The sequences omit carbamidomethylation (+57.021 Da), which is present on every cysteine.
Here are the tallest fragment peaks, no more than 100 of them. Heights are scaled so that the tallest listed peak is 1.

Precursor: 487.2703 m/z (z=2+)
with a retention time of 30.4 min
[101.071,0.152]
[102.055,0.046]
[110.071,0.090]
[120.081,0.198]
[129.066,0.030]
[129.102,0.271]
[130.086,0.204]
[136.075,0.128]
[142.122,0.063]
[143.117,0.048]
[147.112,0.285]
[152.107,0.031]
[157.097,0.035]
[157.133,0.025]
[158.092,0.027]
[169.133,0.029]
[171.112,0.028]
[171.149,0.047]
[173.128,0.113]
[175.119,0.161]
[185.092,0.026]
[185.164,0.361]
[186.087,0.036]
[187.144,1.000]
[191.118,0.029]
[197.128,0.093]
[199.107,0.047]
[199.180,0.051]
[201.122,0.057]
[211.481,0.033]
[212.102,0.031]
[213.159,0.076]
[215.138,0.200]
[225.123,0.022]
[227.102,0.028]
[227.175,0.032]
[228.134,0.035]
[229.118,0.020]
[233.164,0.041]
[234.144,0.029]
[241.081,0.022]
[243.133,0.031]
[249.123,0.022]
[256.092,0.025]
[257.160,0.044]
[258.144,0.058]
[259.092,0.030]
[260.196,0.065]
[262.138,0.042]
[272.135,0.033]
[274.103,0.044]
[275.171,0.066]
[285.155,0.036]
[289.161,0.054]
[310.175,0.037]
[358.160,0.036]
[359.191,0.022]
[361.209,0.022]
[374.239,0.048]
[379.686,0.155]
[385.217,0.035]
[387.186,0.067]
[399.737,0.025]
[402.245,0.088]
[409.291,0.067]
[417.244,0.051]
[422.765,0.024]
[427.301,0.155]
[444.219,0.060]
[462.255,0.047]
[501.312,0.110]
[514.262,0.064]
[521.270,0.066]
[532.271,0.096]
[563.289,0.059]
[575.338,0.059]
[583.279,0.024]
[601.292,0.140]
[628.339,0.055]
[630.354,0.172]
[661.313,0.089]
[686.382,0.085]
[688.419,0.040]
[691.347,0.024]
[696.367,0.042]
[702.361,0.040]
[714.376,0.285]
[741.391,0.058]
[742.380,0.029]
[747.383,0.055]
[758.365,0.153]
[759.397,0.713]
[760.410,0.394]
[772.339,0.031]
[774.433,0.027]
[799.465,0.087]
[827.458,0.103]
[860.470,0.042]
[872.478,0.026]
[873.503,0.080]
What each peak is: 175.119 -> y1 +R | 289.161 -> y2 +N | 402.245 -> y3 +I | 501.312 -> y4 +V | 630.354 -> y5 +E | 759.397 -> y6 +E | 872.478 -> y7 +I | 215.138 -> b2 +TI | 158.092 -> y1-NH3 | 272.135 -> y2-NH3 | 385.217 -> y3-NH3 | 741.391 -> y6-H2O | 197.128 -> b2-H2O | 187.144 -> a2 | 358.160 -> EEV internal | 102.055 -> immonium E
Possible identities:
1) TIEEVINR: near certain, 99%
Elemental formula: C41H72N12O15
Error: +2.1 ppm
Cleavages seen: 7 of 7
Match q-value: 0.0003
Source protein: threonine--tRNA ligase (LOC116290783, A0A6P8HM74)
Protein positions: 728-735
Apparently also in the isolation window: LTPEDIER, 2+, precursor 486.75. Ions: 417.244 -> y3 | 532.271 -> y4 | 661.313 -> y5 | 758.365 -> y6

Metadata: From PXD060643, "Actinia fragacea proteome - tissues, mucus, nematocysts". Species of origin: Actinia fragacea. Experimental condition: material: nematocysts; extract: SDT buffer protein extract, trypsin digest. Proteins were cut into peptides with trypsin. Instrument | Q Exactive HF.